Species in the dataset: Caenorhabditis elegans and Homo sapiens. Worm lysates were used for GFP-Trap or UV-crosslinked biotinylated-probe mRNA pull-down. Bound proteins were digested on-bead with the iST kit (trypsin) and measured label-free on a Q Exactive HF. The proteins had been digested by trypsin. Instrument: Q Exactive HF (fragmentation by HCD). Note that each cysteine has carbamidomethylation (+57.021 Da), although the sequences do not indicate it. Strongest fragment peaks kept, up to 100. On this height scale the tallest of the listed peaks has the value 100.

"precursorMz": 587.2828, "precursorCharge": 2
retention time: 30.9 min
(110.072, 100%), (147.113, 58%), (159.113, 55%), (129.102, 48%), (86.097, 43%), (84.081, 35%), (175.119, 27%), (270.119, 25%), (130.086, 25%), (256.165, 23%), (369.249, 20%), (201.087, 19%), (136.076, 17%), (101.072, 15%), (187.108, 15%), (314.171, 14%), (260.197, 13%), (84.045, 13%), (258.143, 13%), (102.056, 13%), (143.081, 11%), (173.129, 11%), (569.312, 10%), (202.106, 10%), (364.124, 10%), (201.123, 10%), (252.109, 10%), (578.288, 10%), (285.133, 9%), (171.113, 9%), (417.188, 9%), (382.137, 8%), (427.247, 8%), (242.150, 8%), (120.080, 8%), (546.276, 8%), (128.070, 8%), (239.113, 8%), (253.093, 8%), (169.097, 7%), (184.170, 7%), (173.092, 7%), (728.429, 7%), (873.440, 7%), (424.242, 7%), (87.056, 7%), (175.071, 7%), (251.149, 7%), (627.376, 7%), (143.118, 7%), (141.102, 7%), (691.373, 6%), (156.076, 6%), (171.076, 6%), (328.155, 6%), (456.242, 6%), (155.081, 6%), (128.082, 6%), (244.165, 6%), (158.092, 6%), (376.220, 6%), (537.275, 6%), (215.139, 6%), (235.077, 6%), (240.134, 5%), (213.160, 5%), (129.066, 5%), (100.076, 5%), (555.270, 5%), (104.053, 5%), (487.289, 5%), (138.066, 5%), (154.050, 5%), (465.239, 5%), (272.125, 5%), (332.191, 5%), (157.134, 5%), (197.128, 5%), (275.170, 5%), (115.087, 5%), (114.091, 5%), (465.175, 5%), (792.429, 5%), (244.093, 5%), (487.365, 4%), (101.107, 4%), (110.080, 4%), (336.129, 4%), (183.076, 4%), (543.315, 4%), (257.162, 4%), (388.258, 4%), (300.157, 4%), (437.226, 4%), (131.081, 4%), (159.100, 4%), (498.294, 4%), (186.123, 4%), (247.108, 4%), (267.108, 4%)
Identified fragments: 84.05 (E-H2O immonium), 84.08 (K-NH3 immonium), 86.10 (L/I immonium), 87.06 (N immonium), 101.11 (K immonium), 102.06 (a1), 104.05 (M immonium), 110.07 (H immonium), 129.10 (y1-H2O), 130.09 (y1-NH3), 147.11 (y1), 260.20 (y2), 364.12 (b3-H2O), 382.14 (b3), 456.24 (y8-H2O++), 465.18 (b4-H2O), 465.24 (y8++), 578.29 (y5), 691.37 (y6), 728.43 (y7-CH4SO), 792.43 (y7)
Putative IDs:
  EDHTLGNM(+15.99)LK - confident
Molecular formula: C48H80N14O18S | Error: +1.3 ppm | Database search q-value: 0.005 | Source protein: Probable DNA-directed RNA polymerase II subunit RPB11 (rpb-11, Q9XVH6) | Protein positions: 37-46 | Organism: Caenorhabditis elegans | Neutral mass: 1172.551 Da